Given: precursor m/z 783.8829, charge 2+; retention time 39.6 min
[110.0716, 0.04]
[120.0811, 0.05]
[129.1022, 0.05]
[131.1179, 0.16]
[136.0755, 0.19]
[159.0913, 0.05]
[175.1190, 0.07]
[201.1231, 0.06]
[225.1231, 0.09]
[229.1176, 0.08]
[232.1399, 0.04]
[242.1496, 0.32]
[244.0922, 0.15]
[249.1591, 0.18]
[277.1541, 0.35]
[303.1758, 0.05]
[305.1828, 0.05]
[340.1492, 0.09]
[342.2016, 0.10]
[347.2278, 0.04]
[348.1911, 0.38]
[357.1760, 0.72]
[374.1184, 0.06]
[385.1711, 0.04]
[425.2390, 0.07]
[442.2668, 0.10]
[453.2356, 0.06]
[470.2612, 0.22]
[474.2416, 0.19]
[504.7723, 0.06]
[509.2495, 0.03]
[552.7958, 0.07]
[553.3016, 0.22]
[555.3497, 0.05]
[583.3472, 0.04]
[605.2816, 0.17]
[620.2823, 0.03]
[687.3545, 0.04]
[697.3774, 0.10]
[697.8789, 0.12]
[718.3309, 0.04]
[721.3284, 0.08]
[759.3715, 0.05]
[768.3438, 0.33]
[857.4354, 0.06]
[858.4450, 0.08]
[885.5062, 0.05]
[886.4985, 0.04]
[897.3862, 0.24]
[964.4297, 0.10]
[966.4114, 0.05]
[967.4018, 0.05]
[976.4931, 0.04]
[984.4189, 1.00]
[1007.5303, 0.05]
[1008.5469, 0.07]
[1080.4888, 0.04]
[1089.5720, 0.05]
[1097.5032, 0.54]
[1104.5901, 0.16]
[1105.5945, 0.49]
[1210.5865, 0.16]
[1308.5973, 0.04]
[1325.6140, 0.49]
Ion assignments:
mz,ion
175.1190,y1
232.1399,y2
303.1758,y3
474.2416,y5
605.2816,y6
768.3438,y7
897.3862,y8
984.4189,y9
1097.5032,y10
1210.5865,y11
1325.6140,y12
242.1496,b2
357.1760,b3
470.2612,b4
583.3472,b5
966.4114,y9-H2O
1308.5973,y12-NH3
718.3309,y13-H2O 2+
225.1231,b2-NH3
340.1492,b3-NH3
453.2356,b4-NH3
442.2668,a4
555.3497,a5
201.1231,internal-LS
229.1176,internal-DL
244.0922,internal-QD
342.2016,internal-DLL
136.0755,immonium Y
Rank 1: LQDLLSEYMGNAGR
Posterior probability: 99%
Modifications: none
Explained intensity: 61%
Source protein: Catenin alpha-1 (CTNNA1, P35221)
Stretches of unproven order: L1-Q2, G10-N11

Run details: Source organism: Homo sapiens. Experimental condition: run type: fraction series; strain: Hep3B; material: cells; health: hepatocellular carcinoma; method: Q Exactive, data-dependent LC-MS/MS; fraction: fraction 13. Spectra were acquired by HCD fragmentation.